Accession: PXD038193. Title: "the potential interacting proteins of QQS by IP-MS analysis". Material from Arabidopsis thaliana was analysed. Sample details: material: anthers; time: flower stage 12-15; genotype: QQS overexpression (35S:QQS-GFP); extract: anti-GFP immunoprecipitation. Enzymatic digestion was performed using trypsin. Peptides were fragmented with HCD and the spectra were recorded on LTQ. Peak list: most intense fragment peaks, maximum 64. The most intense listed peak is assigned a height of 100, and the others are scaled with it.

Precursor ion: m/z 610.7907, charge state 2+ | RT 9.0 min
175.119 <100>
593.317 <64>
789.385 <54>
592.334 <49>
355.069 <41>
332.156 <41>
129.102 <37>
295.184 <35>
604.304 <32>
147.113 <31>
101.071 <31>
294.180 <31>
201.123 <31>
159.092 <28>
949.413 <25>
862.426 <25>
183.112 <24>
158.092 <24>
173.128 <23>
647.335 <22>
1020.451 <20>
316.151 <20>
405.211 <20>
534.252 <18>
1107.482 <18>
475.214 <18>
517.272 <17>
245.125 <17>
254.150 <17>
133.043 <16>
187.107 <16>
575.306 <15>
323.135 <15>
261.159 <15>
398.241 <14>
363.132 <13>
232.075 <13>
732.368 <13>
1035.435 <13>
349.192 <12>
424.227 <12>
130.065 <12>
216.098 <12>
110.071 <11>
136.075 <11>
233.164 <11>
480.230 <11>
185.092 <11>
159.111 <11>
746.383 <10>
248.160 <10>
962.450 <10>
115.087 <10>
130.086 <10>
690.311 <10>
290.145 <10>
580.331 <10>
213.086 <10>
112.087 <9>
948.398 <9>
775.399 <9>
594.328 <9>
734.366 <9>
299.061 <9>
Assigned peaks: 101.071 [immonium Q], 112.087 [immonium R-NH3], 133.043 [immonium C(cam)], 158.092 [y1-NH3], 173.128 [a2], 175.119 [y1], 183.112 [b2-H2O], 201.123 [b2], 216.098 [SGA internal], 254.150 [b3-H2O], 290.145 [y2], 475.214 [y9++], 517.272 [y5], 604.304 [y6], 732.368 [y7], 789.385 [y8], 949.413 [y9], 1020.451 [y10], 1107.482 [y11]
Call: ISAC(+57.02)GQSGAVDR
Assignment confidence: very strong
PTMs: carbamidomethylation on C4; Calculated monoisotopic mass: 1219.5615 Da; Intensity explained: 38%; Bond coverage: 9 of 11; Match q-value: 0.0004; Measured neutral mass: 1219.567 Da; Termini: one end was not made by the enzyme